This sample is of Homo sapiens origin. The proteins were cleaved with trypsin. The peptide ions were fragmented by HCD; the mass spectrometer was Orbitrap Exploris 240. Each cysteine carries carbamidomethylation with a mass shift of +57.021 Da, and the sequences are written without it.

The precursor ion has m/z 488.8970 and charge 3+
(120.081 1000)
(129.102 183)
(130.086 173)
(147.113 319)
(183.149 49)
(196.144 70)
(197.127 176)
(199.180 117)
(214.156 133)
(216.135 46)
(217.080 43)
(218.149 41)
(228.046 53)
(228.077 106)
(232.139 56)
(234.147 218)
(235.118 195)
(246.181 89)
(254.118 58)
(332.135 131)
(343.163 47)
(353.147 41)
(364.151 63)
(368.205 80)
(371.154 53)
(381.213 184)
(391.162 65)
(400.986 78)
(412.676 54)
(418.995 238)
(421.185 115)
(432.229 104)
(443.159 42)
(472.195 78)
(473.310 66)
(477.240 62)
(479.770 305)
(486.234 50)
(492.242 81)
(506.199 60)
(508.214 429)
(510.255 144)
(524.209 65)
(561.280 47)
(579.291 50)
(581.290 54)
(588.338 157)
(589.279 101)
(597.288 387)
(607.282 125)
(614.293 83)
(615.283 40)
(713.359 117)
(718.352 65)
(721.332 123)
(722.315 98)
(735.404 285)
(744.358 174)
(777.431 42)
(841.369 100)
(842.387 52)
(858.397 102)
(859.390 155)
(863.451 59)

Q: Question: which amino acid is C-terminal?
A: Lysine, i.e. K.

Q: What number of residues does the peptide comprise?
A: Its length is 13 residues.

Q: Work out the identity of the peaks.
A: {"y1 +K": 147.11, "y2 +S": 234.15, "y3 +F": 381.21, "y4 +E": 510.26, "y5 +S": 597.29, "y6 +F": 744.36, "y7 +N": 858.40, "b2 +HP": 235.12, "b4 +DA": 421.19, "b5 +S": 508.21, "b6 +V": 607.28, "b7 +N": 721.33, "y1-H2O": 129.10, "y1-NH3": 130.09, "y2-H2O": 216.14, "y4-H2O": 492.24, "y7-NH3": 841.37, "b3-H2O": 332.14, "b6-H2O": 589.28, "a6": 579.29, "int SE": 217.08, "int FSE": 364.15, "int PDAS": 371.15, "imm F": 120.08}

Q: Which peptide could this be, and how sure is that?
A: {"HPDASVNFSEFSK": "almost certain"}

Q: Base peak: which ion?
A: The signal at m/z 120.081 is annotated imm F: the immonium ion of phenylalanine.

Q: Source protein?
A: High mobility group protein B1 (HMGB1, P09429), residues 31 to 43.

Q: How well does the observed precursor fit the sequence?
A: Expected m/z 488.8966; deviation +0.7 ppm.

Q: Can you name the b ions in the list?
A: b2, b4, b5, b6 and b7.